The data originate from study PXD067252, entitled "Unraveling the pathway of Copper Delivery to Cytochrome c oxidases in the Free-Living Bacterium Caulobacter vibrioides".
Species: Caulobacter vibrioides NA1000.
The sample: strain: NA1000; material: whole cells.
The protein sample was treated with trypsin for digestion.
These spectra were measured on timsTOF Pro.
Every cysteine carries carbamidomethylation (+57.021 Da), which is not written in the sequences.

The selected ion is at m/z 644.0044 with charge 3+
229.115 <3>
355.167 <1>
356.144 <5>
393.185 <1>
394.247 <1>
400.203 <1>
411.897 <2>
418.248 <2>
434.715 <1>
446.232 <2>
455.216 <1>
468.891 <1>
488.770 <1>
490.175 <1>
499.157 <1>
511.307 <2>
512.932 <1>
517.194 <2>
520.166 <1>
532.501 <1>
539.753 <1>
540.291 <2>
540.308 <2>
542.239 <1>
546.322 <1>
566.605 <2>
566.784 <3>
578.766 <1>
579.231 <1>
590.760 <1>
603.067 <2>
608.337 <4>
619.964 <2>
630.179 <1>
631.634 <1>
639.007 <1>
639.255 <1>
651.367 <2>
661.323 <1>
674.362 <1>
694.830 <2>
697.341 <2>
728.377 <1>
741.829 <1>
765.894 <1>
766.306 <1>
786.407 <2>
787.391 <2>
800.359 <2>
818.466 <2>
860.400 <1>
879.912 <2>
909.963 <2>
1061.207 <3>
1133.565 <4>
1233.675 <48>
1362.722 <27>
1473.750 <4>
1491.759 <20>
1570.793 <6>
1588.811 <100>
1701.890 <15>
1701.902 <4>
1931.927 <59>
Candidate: LDLPEEPTAEAPRPAPAR
Confidence in the match: 90%
Modified residues: none; Molecular formula: C84H136N24O28; Calculated monoisotopic mass: 1928.9956 Da; Error: -2.2 ppm; Share of listed intensity explained: 64%; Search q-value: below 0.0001; Protein match: Vitamin B12-dependent ribonucleotide reductase (CCNA_01966, A0A0H3C970); Position in protein: 648-665; Taxon: Caulobacter vibrioides; Measured neutral mass: 1928.991 Da; Order not shown by the fragments: L1-D2, P7-E10, A11-R13, P14-R18
Peak labels:
- y15, 1588.811
- y12, 1233.675
- y13, 1362.722
- y14, 1491.759
- y16, 1701.890
- b15-NH3, 1570.793
- PEE internal, 356.144
- y12-H2O++, 608.337
- y14-H2O, 1473.750
- b2, 229.115
- y5, 511.307
- b6, 697.341
- y8++, 418.248
- y15-NH3++, 786.407
- y8-NH3, 818.466
- DLPE internal, 455.216